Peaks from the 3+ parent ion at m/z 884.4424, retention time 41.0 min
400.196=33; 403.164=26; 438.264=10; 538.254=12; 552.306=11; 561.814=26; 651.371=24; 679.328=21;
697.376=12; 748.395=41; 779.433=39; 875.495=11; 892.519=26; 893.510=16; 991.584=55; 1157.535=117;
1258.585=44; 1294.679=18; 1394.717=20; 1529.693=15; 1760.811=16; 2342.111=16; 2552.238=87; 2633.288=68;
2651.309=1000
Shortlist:
1. VPLGANVQIVMGDVTPASDLHHPFH	99%
Precursor mass error: -10.3 ppm
Share of listed intensity explained: 87%
Bonds covered: 13 of 24
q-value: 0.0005
Protein: Laccase BP76 (A0A0S3AND7)
Residues whose order the peaks leave open: P2-L3, G4-A5, G12-D13, P16-H22, P23-H25
Assignments:
y3	400.196
b5	438.264
b6	552.306
b7	651.371
y12²⁺	679.328
b8	779.433
b9-NH3	875.495
b9	892.519
b10	991.584
y10	1157.535
y11	1258.585
b13	1294.679
y14	1529.693
y22	2342.111
y24	2552.238
p	2651.309

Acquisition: The origin of the sample is Neocapritermes taracua. The study determines the structure of the native blue laccase BP76 that termite workers store externally for suicidal colony defence. A single LC-MS/MS run of digested purified protein was used to characterise the modification product of a K189–C292 crosslink and to confirm suspected sequence mutations. Sample conditions: material: purified blue laccase BP76 protein; extract: LysC and trypsin digest. enzyme=trypsin. Instrument = timsTOF SCP.